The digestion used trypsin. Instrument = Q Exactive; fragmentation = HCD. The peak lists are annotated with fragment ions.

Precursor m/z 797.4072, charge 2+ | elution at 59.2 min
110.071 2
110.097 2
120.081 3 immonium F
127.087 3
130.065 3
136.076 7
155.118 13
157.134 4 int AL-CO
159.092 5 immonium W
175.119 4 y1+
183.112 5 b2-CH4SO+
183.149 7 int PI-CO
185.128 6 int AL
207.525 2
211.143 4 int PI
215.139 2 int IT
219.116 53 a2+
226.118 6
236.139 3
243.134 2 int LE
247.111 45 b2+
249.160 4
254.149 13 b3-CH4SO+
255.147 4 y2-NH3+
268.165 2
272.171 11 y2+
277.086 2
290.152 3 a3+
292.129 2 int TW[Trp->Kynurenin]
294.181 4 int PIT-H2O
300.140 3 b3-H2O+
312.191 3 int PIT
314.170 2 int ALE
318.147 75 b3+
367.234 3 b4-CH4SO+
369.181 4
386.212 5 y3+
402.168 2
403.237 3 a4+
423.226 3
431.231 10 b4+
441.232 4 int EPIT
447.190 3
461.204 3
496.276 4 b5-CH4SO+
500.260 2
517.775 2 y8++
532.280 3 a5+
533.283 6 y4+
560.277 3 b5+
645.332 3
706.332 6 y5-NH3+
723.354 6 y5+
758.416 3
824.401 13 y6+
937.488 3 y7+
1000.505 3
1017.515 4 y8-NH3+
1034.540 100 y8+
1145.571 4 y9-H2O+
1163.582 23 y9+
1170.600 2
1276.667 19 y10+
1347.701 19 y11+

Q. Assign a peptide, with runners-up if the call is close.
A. M[Oxidation]VALEPITW[Trp->Kynurenin]FNPR, 0.90

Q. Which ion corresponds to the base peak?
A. m/z: 1034.540 | Ion: y8+ | Description: the last 8 residues (PITWFNPR), charge 1+